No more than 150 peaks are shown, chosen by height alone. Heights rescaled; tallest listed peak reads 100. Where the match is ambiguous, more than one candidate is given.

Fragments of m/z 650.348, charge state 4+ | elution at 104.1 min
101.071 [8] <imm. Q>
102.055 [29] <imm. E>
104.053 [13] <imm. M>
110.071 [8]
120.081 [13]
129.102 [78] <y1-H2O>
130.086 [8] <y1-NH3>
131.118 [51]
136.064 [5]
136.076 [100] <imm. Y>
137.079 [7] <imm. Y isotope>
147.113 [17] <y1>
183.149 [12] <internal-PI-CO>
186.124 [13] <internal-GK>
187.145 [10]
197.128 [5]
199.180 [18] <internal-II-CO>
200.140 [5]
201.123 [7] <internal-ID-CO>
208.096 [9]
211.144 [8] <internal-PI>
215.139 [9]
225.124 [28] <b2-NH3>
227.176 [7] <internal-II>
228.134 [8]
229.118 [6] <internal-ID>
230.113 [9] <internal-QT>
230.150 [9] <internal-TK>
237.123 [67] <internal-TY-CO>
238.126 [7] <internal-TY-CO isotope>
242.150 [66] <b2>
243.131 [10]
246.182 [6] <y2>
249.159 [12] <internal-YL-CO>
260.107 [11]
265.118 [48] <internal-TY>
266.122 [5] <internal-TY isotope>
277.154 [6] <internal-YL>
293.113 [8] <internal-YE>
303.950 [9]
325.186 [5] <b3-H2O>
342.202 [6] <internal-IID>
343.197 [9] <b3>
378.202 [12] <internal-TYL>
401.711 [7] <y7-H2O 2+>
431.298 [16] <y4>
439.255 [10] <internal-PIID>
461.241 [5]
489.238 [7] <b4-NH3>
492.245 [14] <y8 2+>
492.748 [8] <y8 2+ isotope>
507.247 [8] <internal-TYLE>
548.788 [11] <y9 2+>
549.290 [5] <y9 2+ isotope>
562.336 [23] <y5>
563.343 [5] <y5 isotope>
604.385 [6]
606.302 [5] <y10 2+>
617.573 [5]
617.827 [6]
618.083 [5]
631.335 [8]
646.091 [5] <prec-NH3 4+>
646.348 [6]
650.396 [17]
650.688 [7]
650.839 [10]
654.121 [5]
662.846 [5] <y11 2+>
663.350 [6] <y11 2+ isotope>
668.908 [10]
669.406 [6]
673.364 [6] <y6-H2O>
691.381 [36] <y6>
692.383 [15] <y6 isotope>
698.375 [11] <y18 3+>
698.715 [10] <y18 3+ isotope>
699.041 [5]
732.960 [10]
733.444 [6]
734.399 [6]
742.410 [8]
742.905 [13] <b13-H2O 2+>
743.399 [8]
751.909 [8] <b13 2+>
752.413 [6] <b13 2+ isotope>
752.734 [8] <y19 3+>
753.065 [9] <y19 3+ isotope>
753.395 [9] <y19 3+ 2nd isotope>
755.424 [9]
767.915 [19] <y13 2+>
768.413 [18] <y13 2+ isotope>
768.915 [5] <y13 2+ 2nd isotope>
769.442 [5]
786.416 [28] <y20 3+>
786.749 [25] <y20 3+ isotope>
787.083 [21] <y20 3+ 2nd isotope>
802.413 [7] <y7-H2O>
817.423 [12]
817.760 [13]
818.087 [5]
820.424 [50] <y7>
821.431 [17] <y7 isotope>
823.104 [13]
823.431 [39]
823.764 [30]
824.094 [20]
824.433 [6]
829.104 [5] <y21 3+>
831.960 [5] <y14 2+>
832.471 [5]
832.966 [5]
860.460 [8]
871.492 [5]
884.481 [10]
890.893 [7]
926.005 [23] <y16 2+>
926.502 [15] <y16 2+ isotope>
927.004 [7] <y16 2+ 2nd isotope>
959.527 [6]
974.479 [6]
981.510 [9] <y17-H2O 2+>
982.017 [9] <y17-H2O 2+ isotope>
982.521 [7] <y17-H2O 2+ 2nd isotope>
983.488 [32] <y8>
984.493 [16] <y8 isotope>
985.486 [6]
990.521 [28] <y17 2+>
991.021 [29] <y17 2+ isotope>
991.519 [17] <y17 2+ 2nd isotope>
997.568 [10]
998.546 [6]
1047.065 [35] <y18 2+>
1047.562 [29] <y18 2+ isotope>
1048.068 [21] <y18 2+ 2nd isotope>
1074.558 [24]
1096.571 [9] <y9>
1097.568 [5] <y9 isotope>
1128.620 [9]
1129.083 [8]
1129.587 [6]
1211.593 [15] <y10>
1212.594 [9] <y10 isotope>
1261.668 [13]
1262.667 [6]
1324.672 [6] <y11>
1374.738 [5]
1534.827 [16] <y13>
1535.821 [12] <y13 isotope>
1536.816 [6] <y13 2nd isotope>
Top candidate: IQTYLESTKPIIDLYEEMGKVK (confidence 99%)
PTMs: none; Bond coverage: 18 of 21; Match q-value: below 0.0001; Protein: UMP-CMP kinase (Cmpk1, Q9DBP5); Residues: 152-173; Residues the ladder does not order: S7-T8, P10-I11, G19-K20

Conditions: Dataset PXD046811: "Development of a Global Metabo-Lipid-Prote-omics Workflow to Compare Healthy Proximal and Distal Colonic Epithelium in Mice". Organism of origin: Mus musculus. Experimental condition: genotype: wild type; health: healthy. Proteins were digested with trypsin. Data were collected with HCD fragmentation on Q Exactive HF-X.